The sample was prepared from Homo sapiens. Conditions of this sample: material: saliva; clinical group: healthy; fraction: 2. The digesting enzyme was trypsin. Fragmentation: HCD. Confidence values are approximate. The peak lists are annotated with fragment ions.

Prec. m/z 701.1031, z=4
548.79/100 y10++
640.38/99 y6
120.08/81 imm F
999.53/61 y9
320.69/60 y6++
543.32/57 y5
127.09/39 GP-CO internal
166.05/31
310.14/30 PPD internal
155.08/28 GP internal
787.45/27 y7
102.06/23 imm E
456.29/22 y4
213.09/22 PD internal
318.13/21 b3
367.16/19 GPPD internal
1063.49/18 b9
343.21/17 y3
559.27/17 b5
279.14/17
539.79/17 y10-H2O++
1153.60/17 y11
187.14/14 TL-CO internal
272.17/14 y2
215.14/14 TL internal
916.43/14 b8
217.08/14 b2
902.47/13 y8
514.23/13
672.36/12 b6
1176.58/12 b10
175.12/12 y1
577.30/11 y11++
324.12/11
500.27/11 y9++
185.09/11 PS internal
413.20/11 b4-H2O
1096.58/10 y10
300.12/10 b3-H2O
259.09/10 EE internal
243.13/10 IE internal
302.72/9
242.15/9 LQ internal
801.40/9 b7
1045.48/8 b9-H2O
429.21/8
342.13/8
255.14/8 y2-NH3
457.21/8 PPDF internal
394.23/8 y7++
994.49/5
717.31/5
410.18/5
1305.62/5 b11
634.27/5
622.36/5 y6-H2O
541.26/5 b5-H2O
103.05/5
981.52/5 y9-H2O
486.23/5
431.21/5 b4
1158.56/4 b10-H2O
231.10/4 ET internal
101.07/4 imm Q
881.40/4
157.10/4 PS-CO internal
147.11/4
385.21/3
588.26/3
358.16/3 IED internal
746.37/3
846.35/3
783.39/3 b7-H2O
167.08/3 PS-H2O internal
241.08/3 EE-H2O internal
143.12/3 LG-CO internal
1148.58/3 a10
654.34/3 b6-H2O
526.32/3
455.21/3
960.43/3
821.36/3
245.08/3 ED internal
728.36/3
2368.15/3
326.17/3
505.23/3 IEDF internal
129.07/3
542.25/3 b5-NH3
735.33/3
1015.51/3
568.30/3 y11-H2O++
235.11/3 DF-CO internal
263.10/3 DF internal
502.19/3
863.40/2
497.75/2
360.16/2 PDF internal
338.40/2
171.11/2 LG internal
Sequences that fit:
1. TDTLQIEDFLEETLGPPDFPSLAPR (prob. 0.99)
PTMs: none | Molecular formula: C126H193N29O43 | Intensity explained: 86% | Bonds covered: 21 of 24 | Protein match: Chloride intracellular channel protein 3 (CLIC3, O95833) | Taxon: Homo sapiens | Observed mass: 2800.383 Da